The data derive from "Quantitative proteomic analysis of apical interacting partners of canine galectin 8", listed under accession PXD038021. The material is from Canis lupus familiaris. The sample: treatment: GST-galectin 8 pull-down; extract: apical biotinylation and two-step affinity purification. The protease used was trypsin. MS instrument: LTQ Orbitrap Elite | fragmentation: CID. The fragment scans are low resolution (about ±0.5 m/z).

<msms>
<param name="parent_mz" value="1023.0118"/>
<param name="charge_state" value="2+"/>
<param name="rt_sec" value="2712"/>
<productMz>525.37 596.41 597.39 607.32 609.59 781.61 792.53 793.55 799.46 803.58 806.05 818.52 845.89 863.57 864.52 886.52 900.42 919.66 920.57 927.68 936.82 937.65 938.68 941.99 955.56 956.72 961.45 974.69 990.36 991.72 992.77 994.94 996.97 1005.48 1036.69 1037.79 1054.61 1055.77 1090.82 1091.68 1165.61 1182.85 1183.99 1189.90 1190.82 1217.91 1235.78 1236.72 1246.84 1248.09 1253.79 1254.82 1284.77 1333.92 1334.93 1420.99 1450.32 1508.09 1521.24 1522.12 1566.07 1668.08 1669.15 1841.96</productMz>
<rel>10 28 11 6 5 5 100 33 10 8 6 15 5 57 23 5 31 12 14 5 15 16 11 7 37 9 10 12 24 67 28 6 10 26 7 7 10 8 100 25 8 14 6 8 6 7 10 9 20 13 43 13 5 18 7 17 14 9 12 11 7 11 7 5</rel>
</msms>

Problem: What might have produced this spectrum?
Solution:
1) FVYAGSSSGVVQAPVAFC(pam)GK | 90%

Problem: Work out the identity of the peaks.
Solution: 525.37 y4; 596.41 y5; 607.32 b6-H2O; 781.61 b8-H2O; 792.53 y7; 793.55 y7+i; 799.46 b8; 818.52 y17(2+); 863.57 y8; 864.52 y8+i; 900.42 y18(2+); 927.68 a10; 937.65 b10-H2O; 938.68 b10-H2O+i; 955.56 b10; 956.72 b10+i; 974.69 y9-NH3; 991.72 y9; 992.77 y9+i; 1036.69 b11-H2O; 1054.61 b11; 1055.77 b11+i; 1090.82 y10; 1091.68 y10+i; 1165.61 b12-NH3; 1182.85 b12; 1183.99 b12+i; 1189.90 y11; 1190.82 y11+i; 1235.78 b13-H2O; 1246.84 y12; 1253.79 b13; 1254.82 b13+i; 1333.92 y13; 1334.93 y13+i; 1420.99 y14; 1508.09 y15; 1668.08 b17; 1669.15 b17+i; 1841.96 b18

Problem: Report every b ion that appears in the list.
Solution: b8, b10, b11, b12, b13, b17 and b18.

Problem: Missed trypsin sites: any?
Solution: No missed cleavages.